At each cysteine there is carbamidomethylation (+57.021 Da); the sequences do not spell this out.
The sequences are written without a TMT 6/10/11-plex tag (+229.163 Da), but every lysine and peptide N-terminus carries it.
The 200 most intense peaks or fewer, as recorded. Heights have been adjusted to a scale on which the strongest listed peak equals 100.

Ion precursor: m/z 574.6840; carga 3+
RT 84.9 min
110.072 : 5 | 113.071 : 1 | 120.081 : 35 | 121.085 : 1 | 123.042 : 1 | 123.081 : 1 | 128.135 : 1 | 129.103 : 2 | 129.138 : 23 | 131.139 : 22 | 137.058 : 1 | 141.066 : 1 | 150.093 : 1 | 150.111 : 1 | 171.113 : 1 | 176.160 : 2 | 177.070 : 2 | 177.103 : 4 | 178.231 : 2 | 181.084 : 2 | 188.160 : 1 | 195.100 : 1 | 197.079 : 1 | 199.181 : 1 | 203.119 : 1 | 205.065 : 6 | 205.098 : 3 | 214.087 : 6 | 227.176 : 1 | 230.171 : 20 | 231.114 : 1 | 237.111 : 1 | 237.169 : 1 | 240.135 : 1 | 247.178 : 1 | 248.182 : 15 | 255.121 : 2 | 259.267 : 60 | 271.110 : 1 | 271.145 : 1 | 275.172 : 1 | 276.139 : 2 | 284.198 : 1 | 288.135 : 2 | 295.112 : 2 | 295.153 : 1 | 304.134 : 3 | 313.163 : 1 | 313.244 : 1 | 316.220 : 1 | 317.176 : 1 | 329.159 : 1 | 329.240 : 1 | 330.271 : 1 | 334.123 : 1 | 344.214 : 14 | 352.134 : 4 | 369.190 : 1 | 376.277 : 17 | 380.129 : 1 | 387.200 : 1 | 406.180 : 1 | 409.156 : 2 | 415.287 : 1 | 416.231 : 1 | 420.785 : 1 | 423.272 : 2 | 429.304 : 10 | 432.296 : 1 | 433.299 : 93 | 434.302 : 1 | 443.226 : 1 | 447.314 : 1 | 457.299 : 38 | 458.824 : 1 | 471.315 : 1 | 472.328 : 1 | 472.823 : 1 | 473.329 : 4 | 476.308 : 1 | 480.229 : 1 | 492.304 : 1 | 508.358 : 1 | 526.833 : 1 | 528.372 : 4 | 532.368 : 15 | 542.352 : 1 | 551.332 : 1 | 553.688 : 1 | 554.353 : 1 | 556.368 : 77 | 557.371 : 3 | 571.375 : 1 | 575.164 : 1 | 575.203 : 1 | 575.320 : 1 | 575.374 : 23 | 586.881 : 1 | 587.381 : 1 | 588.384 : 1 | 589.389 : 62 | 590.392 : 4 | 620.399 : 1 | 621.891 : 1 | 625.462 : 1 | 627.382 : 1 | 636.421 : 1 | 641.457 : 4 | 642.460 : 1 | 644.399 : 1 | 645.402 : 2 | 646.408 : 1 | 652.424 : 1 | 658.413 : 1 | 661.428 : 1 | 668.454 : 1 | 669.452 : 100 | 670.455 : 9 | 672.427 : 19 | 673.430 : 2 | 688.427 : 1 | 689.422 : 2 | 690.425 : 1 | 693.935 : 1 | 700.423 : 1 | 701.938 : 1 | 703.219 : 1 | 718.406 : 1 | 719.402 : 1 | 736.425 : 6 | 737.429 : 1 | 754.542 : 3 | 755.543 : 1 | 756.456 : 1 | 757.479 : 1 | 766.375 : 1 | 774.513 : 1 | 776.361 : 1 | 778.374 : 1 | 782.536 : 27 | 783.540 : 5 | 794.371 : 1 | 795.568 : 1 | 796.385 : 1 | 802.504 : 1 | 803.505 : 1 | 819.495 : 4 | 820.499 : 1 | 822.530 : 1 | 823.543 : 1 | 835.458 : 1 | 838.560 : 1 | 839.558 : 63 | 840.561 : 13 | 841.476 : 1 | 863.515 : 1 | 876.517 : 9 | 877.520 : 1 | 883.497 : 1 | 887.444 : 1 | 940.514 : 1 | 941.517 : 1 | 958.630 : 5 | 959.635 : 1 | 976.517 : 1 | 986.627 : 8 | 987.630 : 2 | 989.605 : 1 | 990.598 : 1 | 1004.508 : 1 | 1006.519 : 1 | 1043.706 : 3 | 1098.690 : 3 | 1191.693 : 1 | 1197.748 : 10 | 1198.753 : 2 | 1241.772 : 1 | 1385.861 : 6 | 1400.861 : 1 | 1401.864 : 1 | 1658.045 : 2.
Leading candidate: NIVLIGFM[+15.9949]GVGK
Confidence: 99%
Mods: oxidation on M8
Molecular formula: C74[13C]8H138N16[15N]2O19S
Monoisotopic mass: 1721.0315 Da
Precursor error: -0.8 ppm
Explained intensity: 77%
Protein match: Shikimate kinase (aroK, P37944)
Protein positions: 13-24
Measured neutral mass: 1721.030 Da
Residues whose order the peaks leave open: none
Identified fragments: b4 669.452 | y2 433.299 | b3 556.368 | b6 839.558 | y4 589.389 | b2 457.299 | immonium F 120.081 | b5 782.536 | reporter 129.138 | reporter 131.139 | whole tag 230.171 | y5-CH4SO 672.427 | y1 376.277 | y3 532.368 | b1 344.214 | b6 13C 840.561 | a2 429.304 | y7-CH4SO 876.517 | b4 13C 670.455 | b7 986.627 | int(M[+15.9949]G) 205.065 | y5 736.425 | a7 958.630 | b5 13C 783.540 | a4 641.457 | a3 528.372 | int(GF-CO) 177.103 | y4 13C 590.392 | int(GFM[+15.9949]) 352.134 | y6-CH4SO 819.495 | b3 13C 557.371 | int(M[+15.9949]GV) 304.134 | a5 754.542 | int(GF) 205.098 | y5-CH4SO 13C 673.430 | int(M[+15.9949]G-CO) 177.070 | b7 13C 987.630 | int(FM[+15.9949]) 295.112 | int(GFM[+15.9949]G) 409.156 | y7-CH4SO 13C 877.520 | a7 13C 959.635 | immonium F 13C 121.085 | y5-NH3 719.402 | int(LIG) 284.198 | a1 316.220 | int(IG) 171.113 | int(LI-CO) 199.181 | y7 940.514 | y4-H2O 571.375 | int(LI) 227.176 | y2 13C 434.302 | y7 13C 941.517 | b4-NH3 652.424 | y5 13C 737.429 | y2-H2O 415.287 | reporter 128.135 | b6-NH3 822.530 | a4 13C 642.460 | a5 13C 755.543 | y8-CH4SO 989.605 | y6 883.497 | y6-CH4SO 13C 820.499

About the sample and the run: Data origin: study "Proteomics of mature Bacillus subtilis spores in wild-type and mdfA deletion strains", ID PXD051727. Biological source: Bacillus subtilis PY79. Recorded for this sample: strain: PY79; material: mature spores; extract: high pH reversed-phase peptide fraction; fraction: 8. The digest was prepared with trypsin. Mass spectrometer used: Orbitrap Fusion.